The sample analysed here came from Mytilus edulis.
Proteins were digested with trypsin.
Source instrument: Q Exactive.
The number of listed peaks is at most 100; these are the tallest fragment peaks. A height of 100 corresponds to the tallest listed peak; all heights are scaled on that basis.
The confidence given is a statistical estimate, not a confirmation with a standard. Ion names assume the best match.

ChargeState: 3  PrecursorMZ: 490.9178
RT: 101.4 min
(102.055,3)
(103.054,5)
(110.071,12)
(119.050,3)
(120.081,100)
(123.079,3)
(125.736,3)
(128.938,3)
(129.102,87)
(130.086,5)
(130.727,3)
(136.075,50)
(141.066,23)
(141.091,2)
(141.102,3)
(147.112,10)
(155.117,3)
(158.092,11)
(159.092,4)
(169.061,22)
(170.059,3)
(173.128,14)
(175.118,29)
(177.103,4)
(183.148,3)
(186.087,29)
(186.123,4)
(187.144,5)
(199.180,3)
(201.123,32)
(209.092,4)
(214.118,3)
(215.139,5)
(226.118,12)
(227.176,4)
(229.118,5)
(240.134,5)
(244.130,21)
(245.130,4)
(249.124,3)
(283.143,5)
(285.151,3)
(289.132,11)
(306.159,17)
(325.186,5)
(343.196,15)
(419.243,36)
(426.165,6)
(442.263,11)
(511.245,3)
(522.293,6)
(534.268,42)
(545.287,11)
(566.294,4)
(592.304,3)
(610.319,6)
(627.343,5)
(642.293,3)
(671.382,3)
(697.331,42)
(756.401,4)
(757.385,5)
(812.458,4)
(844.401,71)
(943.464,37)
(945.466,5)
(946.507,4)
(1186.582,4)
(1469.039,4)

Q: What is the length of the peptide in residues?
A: 12 residues in total.

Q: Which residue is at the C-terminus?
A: It is arginine (R).

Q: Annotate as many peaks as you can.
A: y1 at 175.118, y2 at 306.159, y3 at 419.243, y4 at 534.268, y5 at 697.331, y6 at 844.401, y7 at 943.464, y9 at 1186.582, b2 at 186.087, b3 at 285.151, b6 at 627.343, y2-NH3 at 289.132, b2-NH3 at 169.061, b5-NH3 at 511.245, b6-NH3 at 610.319, b7-H2O at 756.401, b7-NH3 at 757.385, a2 at 158.092, internal-NV-CO at 186.123, internal-DL-CO at 201.123, internal-NV at 214.118, internal-DL at 229.118, internal-DK at 244.130, internal-LM at 245.130, internal-VDK at 343.196, internal-FYD at 426.165, internal-VDKV at 442.263, imm(F) at 120.081, imm(Y) at 136.075

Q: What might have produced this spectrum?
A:
1. ANVDKVFYDLMR: 0.99

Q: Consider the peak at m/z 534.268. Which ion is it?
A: Assignment for m/z 534.268: y4, i.e. the last 4 residues (DLMR), charge 1+.

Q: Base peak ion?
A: The peak at m/z 120.081 is imm(F): the immonium ion of phenylalanine.

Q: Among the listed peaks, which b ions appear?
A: b2, b3 and b6.